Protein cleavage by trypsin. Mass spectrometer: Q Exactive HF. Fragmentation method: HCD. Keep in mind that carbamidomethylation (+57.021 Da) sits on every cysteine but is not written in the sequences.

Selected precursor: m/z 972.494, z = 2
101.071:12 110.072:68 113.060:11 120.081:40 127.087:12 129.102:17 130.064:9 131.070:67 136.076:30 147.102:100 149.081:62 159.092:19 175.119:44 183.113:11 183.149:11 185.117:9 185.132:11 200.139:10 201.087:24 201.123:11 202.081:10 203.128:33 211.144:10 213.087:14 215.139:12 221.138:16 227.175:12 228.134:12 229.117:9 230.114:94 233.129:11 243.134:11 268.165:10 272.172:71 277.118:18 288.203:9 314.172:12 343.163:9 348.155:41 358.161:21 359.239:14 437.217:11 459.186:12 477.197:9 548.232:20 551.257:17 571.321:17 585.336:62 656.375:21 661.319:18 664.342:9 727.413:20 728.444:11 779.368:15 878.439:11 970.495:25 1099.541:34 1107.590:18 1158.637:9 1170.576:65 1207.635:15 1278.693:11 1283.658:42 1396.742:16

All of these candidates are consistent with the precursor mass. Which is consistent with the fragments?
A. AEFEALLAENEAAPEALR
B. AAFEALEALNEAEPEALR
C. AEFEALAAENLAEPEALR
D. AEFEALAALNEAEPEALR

Choice A (AEFEALLAENEAAPEALR).

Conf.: 0.99
Identified fragments: 175.119 y1 | 288.203 y2 | 359.239 y3 | 585.336 y5 | 656.375 y6 | 727.413 y7 | 970.495 y9 | 1099.541 y10 | 1170.576 y11 | 1283.658 y12 | 1396.742 y13 | 201.087 b2 | 348.155 b3 | 477.197 b4 | 548.232 b5 | 661.319 b6 | 459.186 b4-H2O | 314.172 internal-EAL | 120.081 immonium F